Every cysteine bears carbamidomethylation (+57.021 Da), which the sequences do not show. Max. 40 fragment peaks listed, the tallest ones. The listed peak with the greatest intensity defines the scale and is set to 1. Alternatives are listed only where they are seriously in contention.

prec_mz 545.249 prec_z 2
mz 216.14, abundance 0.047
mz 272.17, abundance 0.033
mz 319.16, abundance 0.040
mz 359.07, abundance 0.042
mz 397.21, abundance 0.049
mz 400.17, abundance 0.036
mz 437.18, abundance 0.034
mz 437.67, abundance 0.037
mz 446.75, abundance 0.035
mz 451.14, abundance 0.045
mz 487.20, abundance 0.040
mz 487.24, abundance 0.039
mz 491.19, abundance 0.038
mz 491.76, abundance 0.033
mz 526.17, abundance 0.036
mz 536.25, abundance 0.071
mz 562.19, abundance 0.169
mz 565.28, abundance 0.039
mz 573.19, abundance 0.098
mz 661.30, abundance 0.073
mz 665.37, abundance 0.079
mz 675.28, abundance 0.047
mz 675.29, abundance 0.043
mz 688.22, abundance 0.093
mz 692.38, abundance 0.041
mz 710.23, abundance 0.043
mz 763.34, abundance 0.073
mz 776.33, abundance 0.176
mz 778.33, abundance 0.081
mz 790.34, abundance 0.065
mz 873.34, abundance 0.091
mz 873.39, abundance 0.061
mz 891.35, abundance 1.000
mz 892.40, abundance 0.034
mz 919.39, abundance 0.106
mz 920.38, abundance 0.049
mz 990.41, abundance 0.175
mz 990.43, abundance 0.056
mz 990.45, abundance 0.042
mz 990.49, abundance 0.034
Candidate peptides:
- VVDTLY[+79.9663]DGK (0.99)
PTMs: phosphorylation on Y6
Formula: C45H73N10O19P
Explained intensity: 58%
Cleavages seen: 6 of 8
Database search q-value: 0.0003
Neutral mass: 1088.483 Da
Order not fixed by the main ion series: D7-K9
Fragment assignments: y7 (891.35), y6 (776.33), y8 (990.41), y4 (562.19), internal DTLY[+79.9663] (573.19), y7-H2O (873.34), p-H2O++ (536.25), b4-H2O (397.21), y5 (675.28), y8-NH3++ (487.20), y3 (319.16), y7-H2O++ (437.18)

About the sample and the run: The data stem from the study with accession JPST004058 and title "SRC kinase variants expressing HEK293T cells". The specimen is from Homo sapiens. The sample: strain: HEK293T; material: cell lysate; extract: TiO2 phosphopeptide enrichment. Peptides were generated by digestion with trypsin.